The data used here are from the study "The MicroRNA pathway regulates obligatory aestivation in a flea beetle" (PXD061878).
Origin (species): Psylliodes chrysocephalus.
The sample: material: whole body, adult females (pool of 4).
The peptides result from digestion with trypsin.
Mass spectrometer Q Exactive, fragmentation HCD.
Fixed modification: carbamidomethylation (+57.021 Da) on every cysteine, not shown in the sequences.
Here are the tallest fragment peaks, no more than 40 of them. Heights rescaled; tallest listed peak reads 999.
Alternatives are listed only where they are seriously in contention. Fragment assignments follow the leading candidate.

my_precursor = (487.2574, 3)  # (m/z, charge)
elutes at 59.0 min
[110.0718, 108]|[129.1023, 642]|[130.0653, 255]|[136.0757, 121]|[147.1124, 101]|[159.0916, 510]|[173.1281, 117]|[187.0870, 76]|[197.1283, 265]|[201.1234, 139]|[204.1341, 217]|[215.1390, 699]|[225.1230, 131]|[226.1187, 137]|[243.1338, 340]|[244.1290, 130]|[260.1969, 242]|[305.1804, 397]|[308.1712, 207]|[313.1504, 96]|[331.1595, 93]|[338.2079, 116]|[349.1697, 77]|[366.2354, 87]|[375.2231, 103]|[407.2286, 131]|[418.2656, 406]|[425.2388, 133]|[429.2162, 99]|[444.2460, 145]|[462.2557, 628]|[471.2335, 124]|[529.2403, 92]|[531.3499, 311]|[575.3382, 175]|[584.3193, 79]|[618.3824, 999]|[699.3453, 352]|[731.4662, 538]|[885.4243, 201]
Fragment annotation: 110.0718 = imm H, 136.0757 = imm Y, 159.0916 = imm W, 260.1969 = y(2), 308.1712 = b(3), 313.1504 = int(SDK-H2O), 331.1595 = int(SDK), 375.2231 = y(3), 444.2460 = y(4)-H2O, 462.2557 = y(4), 471.2335 = b(4), 529.2403 = int(HYLD), 575.3382 = y(5), 584.3193 = b(5), 699.3453 = b(6), 885.4243 = b(7)
Peptide candidates: {"VAHYLDWLSDKI": "probable"}
Modified residues: none | Calculated mass: 1458.7507 Da | Bond coverage: 8 of 11 | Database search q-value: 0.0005 | Measured neutral mass: 1458.750 Da